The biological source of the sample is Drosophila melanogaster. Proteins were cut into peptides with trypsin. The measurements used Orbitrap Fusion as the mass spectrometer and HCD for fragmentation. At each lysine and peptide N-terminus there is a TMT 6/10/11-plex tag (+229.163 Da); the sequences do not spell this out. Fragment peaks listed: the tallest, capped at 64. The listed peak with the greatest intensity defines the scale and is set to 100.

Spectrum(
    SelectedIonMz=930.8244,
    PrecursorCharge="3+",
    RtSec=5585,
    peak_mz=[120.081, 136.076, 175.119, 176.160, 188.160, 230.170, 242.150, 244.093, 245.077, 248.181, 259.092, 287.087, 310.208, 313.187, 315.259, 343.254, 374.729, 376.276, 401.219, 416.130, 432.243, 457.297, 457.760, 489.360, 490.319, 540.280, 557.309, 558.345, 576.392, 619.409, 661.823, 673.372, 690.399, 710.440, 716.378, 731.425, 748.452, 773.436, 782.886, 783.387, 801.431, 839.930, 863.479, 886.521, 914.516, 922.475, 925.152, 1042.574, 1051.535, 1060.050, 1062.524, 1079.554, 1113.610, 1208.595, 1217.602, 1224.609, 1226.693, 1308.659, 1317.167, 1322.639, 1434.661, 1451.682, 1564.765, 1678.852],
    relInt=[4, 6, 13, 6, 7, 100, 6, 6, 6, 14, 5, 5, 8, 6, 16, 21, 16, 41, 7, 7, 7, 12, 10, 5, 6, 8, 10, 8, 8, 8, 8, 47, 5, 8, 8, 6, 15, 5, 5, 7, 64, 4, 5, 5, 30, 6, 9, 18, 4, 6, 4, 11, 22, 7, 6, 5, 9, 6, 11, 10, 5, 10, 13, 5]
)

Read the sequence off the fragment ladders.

For precursor m/z 930.8244 and charge 3+: neutral mass 2789.451 Da.

y series (read from the C-terminus; start 19.018, water plus a proton):
y1 376.276: +357.258 = K(+229.16)
y3 619.409: +243.133 = a gap (could be R + S, in either order)
y4 748.452: +129.043 = E
y5 863.479: +115.027 = D
y7 1079.554: +216.075 = a gap (could be C + L/I, or D + T, or E + S, in either order)
y8 1208.595: +129.041 = E
y9 1322.639: +114.044 = N
y10 1451.682: +129.043 = E
y11 1564.765: +113.083 = L/I
Difference between MH+ and the last y ion: 1225.69 = a stretch that the mass alone does not identify

The b series goes from the N-terminus, and its starting value is a proton (1.007):
b1 343.254: +342.247 = L/I with the terminal +229.16
b2 457.297: +114.043 = N
b3 558.345: +101.048 = T
b4 673.372: +115.027 = D
b5 801.431: +128.059 = Q
b6 914.516: +113.085 = L/I
b7 1042.574: +128.058 = Q
b8 1113.610: +71.036 = A
b9 1226.693: +113.083 = L/I

Result: LNTDQLQALLENE[216.075]DE[243.133]K, incomplete where a mass is shown. L = Leu or Ile.

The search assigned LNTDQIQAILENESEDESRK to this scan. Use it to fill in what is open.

216.075: SE, 216.075 by calculation
243.133: SR, 243.133 by calculation
The whole peptide comes to 2789.445 Da, against 2789.451 measured.

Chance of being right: 99%
Peak annotations:
y1	376.276
y3	619.409
y3²⁺	310.208
y4	748.452
y4²⁺	374.729
y5	863.479
y5²⁺	432.243
y7	1079.554
y7²⁺	540.280
y8	1208.595
y9	1322.639
y9²⁺	661.823
y10	1451.682
y11	1564.765
y11²⁺	782.886
y19²⁺	1224.609
b1	343.254
b2	457.297
b3	558.345
b4	673.372
b5	801.431
b6	914.516
b7	1042.574
b8	1113.610
b9	1226.693
y4-NH3	731.425
y7-NH3	1062.524
y10-NH3	1434.661
a1	315.259
a5	773.436
a6	886.521
prec-NH3³⁺	925.152
int QI	242.150
int DQ	244.093
int ED	245.077
int IQA	313.187
whole tag	230.170
y11²⁺ isotope	783.387